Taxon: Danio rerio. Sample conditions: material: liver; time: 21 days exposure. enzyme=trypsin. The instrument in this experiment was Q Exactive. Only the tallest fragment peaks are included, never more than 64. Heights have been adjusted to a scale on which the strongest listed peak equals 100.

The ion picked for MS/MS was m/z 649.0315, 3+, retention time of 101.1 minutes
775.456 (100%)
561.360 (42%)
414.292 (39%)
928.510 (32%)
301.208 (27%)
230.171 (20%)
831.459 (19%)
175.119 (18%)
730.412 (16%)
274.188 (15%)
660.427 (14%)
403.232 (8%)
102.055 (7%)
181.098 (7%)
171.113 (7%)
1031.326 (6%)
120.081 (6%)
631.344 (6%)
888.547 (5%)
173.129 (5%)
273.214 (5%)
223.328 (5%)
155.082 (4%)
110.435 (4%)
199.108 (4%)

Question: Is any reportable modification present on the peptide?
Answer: Yes, record a TMT 6/10/11-plex tag on the N-terminus.

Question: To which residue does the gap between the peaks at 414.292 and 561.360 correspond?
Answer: The residue matching the gap of 147.068 is phenylalanine (F), residue mass 147.068.

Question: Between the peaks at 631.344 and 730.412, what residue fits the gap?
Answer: It works out to 99.068, which fits valine (V) (residue mass 99.068).

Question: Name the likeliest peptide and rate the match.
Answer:
1) (tmt)-AIFVDLEPTVIDEVR: near certain, 99%

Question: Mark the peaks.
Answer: E immonium = 102.055 | F immonium = 120.081 | int PT-CO = 171.113 | y1 = 175.119 | int PT-H2O = 181.098 | int PT = 199.108 | tag ion = 230.171 | a1 = 273.214 | y2 = 274.188 | b1 = 301.208 | y3 = 403.232 | b2 = 414.292 | b3 = 561.360 | y5 = 631.344 | b4 = 660.427 | y6 = 730.412 | b5 = 775.456 | y7 = 831.459 | b6 = 888.547 | y8 = 928.510

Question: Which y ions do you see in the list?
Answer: y1, y2, y3, y5, y6, y7 and y8.

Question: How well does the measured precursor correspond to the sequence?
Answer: With a calculated m/z of 649.0330, the error comes to -2.3 ppm.

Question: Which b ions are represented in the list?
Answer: b1, b2, b3, b4, b5 and b6.